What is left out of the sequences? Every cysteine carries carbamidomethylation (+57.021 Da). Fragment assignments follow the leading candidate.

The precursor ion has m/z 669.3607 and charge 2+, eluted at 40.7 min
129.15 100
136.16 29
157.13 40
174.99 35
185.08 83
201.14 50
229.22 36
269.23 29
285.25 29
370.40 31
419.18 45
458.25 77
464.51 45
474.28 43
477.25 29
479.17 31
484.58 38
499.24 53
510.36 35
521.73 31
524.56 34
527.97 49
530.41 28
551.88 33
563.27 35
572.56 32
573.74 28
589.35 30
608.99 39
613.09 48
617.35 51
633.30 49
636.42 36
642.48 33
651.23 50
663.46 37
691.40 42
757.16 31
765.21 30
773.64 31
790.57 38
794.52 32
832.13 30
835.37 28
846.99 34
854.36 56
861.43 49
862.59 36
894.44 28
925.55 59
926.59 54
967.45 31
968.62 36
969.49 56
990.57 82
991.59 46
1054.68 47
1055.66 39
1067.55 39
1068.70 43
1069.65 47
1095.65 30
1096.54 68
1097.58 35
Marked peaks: 464.51 [y4], 563.27 [y5], 691.40 [y6], 854.36 [y7], 925.55 [y8], 1054.68 [y9], 527.97 [y9(2+)], 613.09 [y11(2+)], 185.08 [b2], 129.15 [y1-H2O], 157.13 [a2], 136.16 [Y immonium], 1055.66 [y9+i]
Candidates:
* LAVEAYQVAM(ox)VK (prob. 99%)
PTMs: oxidation on M10; Molecular formula: C60H100N14O18S; Calculated monoisotopic mass: 1336.7061 Da; Share of listed intensity explained: 25%; Cleavages seen: 8 of 11; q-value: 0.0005; Neutral mass: 1336.707 Da

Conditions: The biological source of the sample is Arabidopsis thaliana. Recorded for this sample: treatment: CLE45 peptide; material: roots; dose: 20 nM; time: 3 h treatment; extract: anti-GFP immunoprecipitate, gel lane 15-250 kDa. Protease: trypsin. The measurements were made on Orbitrap Fusion. Fragment m/z values are accurate only to about 0.5.